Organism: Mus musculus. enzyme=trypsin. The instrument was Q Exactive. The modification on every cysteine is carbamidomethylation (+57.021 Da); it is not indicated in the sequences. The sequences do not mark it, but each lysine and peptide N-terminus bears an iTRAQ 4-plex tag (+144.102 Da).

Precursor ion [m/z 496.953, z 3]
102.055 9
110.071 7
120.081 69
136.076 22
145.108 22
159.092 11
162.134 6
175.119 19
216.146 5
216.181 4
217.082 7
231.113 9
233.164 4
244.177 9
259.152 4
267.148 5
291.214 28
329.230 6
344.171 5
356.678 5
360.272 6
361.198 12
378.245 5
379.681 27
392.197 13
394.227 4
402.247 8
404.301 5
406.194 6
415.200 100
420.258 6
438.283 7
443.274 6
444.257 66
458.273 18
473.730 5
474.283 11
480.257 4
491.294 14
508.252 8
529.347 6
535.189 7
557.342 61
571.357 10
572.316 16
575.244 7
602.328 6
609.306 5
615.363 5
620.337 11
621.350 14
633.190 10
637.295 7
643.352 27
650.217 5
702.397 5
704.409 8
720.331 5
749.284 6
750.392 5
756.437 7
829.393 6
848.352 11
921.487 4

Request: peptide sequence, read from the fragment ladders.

The precursor sits at m/z 496.953 with charge 3+, so the neutral mass is 1487.837 Da.

The y series goes from the C-terminus, and its starting value is water plus a proton (19.018):
y1 291.214: +272.196 = K(+144.10)
y2 420.258: +129.044 = E
y3 491.294: +71.036 = A
y4 620.337: +129.043 = E
What is left from the last y ion to MH+: 868.51 = an unassigned stretch

b fragments, read from the N-terminus, starting with one proton (1.007):
b1 259.152: +258.145 = N with the terminal +144.10
b3 443.274: +184.122 = a gap, perhaps A + L/I
b4 572.316: +129.042 = E
b5 643.352: +71.036 = A
b6 756.437: +113.085 = L/I

From b 756.437, y 620.337 and the neutral mass: 113.08 = L/I

The steps fix N{184.122}EALLEAEK, where a mass stands for residues that they leave open. Any L could be I.

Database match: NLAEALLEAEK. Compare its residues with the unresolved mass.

- LA: calculated 184.121, observed 184.122
Its calculated mass is 1487.844 Da, and the precursor gives 1487.837.

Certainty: 99%
Annotation: [(102.06, "immonium E"), (145.11, "whole tag"), (259.15, "b1"), (291.21, "y1"), (402.25, "y2-H2O"), (420.26, "y2"), (443.27, "b3"), (491.29, "y3"), (572.32, "b4"), (602.33, "y4-H2O"), (620.34, "y4"), (643.35, "b5"), (756.44, "b6")]